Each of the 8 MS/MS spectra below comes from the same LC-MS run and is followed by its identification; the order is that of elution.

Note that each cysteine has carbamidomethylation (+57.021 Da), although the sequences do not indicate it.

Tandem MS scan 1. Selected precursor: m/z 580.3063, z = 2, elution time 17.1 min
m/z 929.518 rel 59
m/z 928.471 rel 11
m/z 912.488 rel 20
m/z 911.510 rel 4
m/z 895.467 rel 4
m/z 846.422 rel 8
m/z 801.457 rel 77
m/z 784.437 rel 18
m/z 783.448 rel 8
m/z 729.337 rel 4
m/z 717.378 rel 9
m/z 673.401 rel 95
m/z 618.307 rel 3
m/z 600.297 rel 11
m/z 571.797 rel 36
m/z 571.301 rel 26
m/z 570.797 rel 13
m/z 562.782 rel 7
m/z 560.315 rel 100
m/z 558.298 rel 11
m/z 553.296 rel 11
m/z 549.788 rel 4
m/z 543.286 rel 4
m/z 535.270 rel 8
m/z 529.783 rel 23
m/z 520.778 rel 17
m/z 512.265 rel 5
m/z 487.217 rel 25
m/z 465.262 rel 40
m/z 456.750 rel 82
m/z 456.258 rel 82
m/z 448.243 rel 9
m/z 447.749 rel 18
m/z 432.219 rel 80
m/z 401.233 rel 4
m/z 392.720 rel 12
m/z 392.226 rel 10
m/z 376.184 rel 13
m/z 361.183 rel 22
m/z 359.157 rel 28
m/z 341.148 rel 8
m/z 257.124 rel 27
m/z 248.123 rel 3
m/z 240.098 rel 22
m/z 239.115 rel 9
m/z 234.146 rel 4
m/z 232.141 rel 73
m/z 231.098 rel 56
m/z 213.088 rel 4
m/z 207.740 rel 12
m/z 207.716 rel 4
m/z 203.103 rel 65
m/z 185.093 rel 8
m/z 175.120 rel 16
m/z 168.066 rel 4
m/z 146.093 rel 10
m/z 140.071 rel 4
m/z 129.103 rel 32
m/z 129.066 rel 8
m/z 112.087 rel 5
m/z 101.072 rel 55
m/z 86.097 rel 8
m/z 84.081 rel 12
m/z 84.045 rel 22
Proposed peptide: TEQQLKAEGR (confident, 99%)
Calculated monoisotopic mass: 1158.5993 Da
Residues whose order the peaks leave open: none
Peak assignments: 84.05 Imm-E-H2O | 84.08 Imm-K-NH3 | 86.10 Imm-L/I | 101.07 Imm-Q | 112.09 Imm-R-NH3 | 175.12 y1 | 203.10 a2 | 213.09 b2-H2O | 231.10 b2 | 232.14 y2 | 257.12 internal QQ | 341.15 b3-H2O | 359.16 b3 | 361.18 y3 | 392.23 y7-H2O++ | 392.72 y7-NH3++ | 401.23 y7++ | 432.22 y4 | 456.26 y8-H2O++ | 456.75 y8-NH3++ | 465.26 y8++ | 487.22 b4 | 520.78 y9-H2O++ | 529.78 y9++ | 543.29 y5-NH3 | 560.32 y5 | 571.30 p-H2O++ | 571.80 p-NH3++ | 600.30 b5 | 673.40 y6 | 783.45 y7-H2O | 784.44 y7-NH3 | 801.46 y7 | 911.51 y8-H2O | 912.49 y8-NH3 | 928.47 b8 | 929.52 y8
Likely also present: ADKEVADPTSK/2 at m/z 580.79, with 234.15 y2 | 618.31 y6 | 717.38 y7 | 729.34 b7 | 846.42 y8

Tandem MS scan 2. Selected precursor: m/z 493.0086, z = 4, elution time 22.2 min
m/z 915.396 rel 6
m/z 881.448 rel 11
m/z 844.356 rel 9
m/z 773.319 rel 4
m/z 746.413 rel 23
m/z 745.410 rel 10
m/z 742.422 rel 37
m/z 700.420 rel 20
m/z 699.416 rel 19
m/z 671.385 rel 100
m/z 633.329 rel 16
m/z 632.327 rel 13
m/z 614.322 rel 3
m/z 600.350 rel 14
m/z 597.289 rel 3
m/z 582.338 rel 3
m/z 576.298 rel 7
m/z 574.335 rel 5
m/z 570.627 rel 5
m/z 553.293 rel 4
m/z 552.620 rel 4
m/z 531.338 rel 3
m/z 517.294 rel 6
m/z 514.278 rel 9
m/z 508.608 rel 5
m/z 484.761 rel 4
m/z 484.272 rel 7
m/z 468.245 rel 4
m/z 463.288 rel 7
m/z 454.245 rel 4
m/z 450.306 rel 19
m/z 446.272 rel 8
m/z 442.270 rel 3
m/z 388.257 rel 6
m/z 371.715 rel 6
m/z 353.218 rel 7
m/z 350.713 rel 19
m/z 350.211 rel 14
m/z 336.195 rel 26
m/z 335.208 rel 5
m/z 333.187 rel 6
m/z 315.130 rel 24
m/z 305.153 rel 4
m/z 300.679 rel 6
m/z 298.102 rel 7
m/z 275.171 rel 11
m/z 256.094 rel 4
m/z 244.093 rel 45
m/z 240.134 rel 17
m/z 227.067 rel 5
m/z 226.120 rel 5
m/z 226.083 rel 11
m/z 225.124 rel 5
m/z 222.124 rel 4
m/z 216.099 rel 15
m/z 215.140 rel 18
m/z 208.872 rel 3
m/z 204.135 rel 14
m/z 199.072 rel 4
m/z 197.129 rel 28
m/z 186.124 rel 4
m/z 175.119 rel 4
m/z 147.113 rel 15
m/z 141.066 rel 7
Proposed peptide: ELADSRNQGDALVHSTKK (probable, 90%)
Calculated monoisotopic mass: 1968.0025 Da
Residues whose order the peaks leave open: E1-L2, S5-D10, A11-L12, S15-K17
Peak assignments: 147.11 y1 | 215.14 a2 | 225.12 b2-H2O | 300.68 y5++ | 350.21 y6++ | 442.27 y8++ | 463.29 y4 | 514.28 y14+++ | 552.62 y15+++ | 576.30 y16+++ | 582.34 y5-H2O | 600.35 y5 | 699.42 y6
Likely also present: NEAPQITGR/2 at m/z 493.26, with 175.12 y1 | 244.09 b2 | 315.13 b3 | 333.19 y3 | 446.27 y4 | 574.34 y5 | 671.39 y6 | 742.42 y7

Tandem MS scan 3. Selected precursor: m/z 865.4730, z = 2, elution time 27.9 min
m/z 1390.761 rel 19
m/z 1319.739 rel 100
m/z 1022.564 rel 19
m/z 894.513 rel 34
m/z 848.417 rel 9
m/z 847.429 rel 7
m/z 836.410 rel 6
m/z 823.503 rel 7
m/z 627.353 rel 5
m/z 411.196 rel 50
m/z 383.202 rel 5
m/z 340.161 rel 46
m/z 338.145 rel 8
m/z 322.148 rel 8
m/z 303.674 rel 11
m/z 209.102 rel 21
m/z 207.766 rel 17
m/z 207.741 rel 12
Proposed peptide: TTHAPTVQPAVVQQPR (probable, 90%)
Calculated monoisotopic mass: 1728.9271 Da
Protein: RNA polymerase sigma factor RpoD (rpoD, A0AAQ1YY84)
Residues whose order the peaks leave open: T1-H3, P5-V7, P9-V11, V12-R16
Peak assignments: 209.10 internal HA | 322.15 b3-H2O | 340.16 b3 | 383.20 y3-NH3 | 411.20 b4 | 627.35 y5 | 836.41 b8 | 894.51 y8 | 1022.56 y9 | 1319.74 y12 | 1390.76 y13

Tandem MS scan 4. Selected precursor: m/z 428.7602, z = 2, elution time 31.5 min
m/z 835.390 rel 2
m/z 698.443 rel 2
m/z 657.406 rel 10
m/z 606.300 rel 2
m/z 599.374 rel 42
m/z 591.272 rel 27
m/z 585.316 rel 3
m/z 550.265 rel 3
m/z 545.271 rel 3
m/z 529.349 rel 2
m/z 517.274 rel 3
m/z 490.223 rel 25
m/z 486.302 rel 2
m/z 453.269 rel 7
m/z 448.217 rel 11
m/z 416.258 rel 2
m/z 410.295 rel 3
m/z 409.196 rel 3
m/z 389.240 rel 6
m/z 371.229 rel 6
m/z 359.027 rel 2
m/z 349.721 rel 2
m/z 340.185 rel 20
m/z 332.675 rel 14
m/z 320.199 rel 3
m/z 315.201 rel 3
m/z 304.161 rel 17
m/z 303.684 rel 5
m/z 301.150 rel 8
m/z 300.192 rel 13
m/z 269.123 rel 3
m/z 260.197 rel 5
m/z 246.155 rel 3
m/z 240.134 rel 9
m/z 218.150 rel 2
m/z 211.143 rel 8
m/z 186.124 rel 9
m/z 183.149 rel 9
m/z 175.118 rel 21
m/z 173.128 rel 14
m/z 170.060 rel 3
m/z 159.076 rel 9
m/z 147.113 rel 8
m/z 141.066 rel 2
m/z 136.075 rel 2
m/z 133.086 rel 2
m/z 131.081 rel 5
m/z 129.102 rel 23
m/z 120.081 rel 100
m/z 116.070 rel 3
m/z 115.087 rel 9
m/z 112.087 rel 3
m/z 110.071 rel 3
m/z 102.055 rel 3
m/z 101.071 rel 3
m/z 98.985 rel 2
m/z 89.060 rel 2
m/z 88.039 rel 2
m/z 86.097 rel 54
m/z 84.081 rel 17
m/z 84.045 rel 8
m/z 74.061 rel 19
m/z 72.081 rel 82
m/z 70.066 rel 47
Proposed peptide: ASVPIEIK (probable, 95%)
Calculated monoisotopic mass: 855.5066 Da
Residues whose order the peaks leave open: A1-S2, P4-I5
Peak assignments: 70.07 Imm-P | 72.08 Imm-V | 84.05 Imm-E-H2O | 84.08 Imm-K-NH3 | 86.10 Imm-L/I | 102.06 Imm-E | 129.10 y1-H2O | 131.08 a2 | 141.07 b2-H2O | 147.11 y1 | 159.08 b2 | 240.13 b3-H2O | 260.20 y2 | 300.19 y5++ | 340.19 internal PIE | 349.72 y6++ | 371.23 y3-H2O | 389.24 y3 | 453.27 internal PIEI | 599.37 y5 | 698.44 y6
Likely also present: FGKDPFTGEER/3 at m/z 428.21, with 175.12 y1 | 304.16 y2 | 448.22 b4 | 490.22 y4 | 545.27 b5 | 591.27 y5 | 835.39 y7

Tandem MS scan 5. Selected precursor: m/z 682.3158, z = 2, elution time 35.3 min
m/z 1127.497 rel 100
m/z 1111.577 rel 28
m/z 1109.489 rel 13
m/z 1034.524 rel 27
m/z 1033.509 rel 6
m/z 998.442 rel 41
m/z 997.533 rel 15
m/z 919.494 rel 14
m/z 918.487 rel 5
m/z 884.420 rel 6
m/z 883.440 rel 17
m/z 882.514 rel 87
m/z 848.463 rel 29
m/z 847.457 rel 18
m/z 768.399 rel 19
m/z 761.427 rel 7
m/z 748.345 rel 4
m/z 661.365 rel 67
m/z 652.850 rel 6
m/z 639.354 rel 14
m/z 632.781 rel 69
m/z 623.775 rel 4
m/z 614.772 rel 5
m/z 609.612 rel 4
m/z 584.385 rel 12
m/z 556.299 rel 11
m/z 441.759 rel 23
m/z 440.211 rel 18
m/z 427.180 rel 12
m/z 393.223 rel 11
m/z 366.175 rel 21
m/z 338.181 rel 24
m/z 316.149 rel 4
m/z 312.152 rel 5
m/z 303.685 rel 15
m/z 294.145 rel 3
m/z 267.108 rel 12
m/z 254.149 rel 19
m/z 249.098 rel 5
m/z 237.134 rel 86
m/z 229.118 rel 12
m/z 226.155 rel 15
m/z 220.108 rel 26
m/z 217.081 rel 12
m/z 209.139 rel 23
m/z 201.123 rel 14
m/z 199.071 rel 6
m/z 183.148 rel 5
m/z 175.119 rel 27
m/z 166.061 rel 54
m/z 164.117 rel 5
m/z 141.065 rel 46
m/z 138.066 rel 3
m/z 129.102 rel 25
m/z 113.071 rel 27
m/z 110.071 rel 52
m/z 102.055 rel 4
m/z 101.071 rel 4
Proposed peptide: VHEDDEFVAFR (confident, 99%)
Calculated monoisotopic mass: 1362.6204 Da
Residues whose order the peaks leave open: F7-V8, A9-F10
Peak assignments: 102.06 Imm-E | 110.07 Imm-H | 175.12 y1 | 209.14 a2 | 237.13 b2 | 249.10 internal HE-H2O | 267.11 internal HE | 338.18 a3 | 366.18 b3 | 393.22 y3 | 623.78 y10-H2O++ | 632.78 y10++ | 639.35 y5 | 768.40 y6 | 1109.49 y9-H2O | 1127.50 y9

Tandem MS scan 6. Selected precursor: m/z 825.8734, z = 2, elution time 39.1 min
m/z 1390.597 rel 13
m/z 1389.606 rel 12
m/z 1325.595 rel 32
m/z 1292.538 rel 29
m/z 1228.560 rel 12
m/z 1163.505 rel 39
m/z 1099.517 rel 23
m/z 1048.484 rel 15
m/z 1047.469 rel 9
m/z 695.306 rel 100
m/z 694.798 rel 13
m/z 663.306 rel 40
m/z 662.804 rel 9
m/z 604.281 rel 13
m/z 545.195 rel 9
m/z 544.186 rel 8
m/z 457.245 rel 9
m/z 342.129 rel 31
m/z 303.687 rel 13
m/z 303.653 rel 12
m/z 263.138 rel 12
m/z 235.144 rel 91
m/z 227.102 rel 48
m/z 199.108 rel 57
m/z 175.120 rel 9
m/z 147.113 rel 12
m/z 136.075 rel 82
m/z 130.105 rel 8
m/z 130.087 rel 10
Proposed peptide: YVPEDSDQLM[Oxidation]FYK (probable, 90%)
Calculated monoisotopic mass: 1649.7283 Da
Residues whose order the peaks leave open: Y1-V2, P3-L9, F11-Y12
Peak assignments: 130.09 y1-NH3 | 136.08 Imm-Y | 147.11 y1 | 235.14 a2 | 263.14 b2 | 342.13 internal PED | 457.25 y3 | 544.19 internal PEDSD | 604.28 y4 | 662.80 y11-CH4SO++ | 694.80 y11++ | 1047.47 b9

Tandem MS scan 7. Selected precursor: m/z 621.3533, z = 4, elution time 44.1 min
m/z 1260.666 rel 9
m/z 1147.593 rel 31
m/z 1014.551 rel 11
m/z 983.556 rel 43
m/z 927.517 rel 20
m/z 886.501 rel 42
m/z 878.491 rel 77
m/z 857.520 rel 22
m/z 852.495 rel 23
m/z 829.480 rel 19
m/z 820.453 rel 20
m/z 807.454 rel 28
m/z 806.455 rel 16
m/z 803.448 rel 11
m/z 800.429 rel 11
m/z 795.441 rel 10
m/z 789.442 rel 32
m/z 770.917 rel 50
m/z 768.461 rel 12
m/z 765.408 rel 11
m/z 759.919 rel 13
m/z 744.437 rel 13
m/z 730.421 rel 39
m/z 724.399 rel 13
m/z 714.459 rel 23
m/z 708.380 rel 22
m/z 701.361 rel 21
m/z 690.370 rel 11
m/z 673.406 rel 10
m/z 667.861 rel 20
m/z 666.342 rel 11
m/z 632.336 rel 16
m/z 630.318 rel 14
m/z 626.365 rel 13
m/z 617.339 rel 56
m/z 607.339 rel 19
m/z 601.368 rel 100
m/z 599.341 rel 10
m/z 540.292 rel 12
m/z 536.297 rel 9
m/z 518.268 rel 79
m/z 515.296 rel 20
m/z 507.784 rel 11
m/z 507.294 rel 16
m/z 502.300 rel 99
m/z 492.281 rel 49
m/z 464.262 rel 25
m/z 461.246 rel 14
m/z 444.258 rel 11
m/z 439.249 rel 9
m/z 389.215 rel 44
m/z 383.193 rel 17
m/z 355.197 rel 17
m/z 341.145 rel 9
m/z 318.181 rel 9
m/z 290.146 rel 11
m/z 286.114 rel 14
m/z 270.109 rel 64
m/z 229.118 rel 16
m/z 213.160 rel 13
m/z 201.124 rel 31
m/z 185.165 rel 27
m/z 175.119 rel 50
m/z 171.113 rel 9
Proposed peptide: IAIKDAGVKVSDIDDVILVGGQTR (probable, 90%)
Calculated monoisotopic mass: 2481.3803 Da
Residues whose order the peaks leave open: I1-V8, K9-D12, I13-D15, G21-T23
Peak assignments: 175.12 y1 | 461.25 y4 | 518.27 y5 | 599.34 b12++ | 617.34 y6 | 730.42 y7 | 768.46 b8 | 770.92 b15++ | 820.45 b16++

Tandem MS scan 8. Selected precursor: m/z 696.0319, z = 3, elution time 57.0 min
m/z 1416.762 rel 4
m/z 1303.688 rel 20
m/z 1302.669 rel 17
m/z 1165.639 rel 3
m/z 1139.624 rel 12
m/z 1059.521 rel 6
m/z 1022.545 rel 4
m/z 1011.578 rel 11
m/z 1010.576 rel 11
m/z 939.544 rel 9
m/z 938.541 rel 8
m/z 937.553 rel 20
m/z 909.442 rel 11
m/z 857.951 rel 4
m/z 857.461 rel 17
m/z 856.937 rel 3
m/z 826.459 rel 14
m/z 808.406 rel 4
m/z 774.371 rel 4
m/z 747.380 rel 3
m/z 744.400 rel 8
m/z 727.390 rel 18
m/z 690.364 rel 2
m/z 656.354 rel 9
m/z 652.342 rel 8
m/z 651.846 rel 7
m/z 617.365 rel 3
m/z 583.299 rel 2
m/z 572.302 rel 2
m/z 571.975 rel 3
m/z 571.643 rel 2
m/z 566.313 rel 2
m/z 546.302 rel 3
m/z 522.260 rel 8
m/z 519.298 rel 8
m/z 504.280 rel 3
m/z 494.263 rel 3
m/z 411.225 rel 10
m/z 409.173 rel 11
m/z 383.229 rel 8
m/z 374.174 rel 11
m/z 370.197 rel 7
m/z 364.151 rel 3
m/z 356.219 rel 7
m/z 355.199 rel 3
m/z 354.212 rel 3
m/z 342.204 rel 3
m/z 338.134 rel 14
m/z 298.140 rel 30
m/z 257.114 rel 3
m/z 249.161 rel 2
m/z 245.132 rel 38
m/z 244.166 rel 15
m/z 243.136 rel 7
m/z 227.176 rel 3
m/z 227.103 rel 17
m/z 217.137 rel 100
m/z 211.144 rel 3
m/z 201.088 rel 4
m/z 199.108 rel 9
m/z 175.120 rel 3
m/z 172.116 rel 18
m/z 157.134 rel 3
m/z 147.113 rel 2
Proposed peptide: MLEPEAIYEAIVAHFQPK (confident, 99%)
Calculated monoisotopic mass: 2085.0605 Da
Protein: Coenzyme A biosynthesis bifunctional protein CoaBC (coaBC, A0A103RD01)
Residues whose order the peaks leave open: M1-L2, P4-I7, F15-Q16
Peak assignments: 147.11 y1 | 199.11 internal EP-CO | 201.09 internal EA | 217.14 a2 | 227.10 internal EP | 243.14 internal LE | 244.17 y2 | 245.13 b2 | 298.14 internal PEA | 354.21 y3-H2O | 355.20 y3-NH3 | 364.15 internal YEA | 374.17 b3 | 411.23 internal PEAI | 519.30 y4 | 571.64 y15+++ | 571.98 y15+++ 13C | 651.85 y11++ | 652.34 y11++ 13C | 656.35 y5 | 727.39 y6 | 826.46 y7 | 939.54 y8 | 1010.58 y9 | 1011.58 y9 13C | 1139.62 y10

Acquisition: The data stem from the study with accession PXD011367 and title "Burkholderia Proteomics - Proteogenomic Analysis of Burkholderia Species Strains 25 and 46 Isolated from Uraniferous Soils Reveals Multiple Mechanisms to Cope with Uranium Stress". Taxonomy: Burkholderia sp. H5.7(2011). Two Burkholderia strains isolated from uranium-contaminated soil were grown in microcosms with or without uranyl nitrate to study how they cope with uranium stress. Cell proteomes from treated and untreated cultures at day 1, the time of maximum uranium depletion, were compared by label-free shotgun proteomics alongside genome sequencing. Sample details: strain: SRS-46; genome: SAMN08567954; material: cells; treatment: untreated (no uranium); dose: 0 µM uranium; time: 1 day; medium: 4 M medium with 0.04% yeast extract. enzyme=trypsin. The data come from Q Exactive.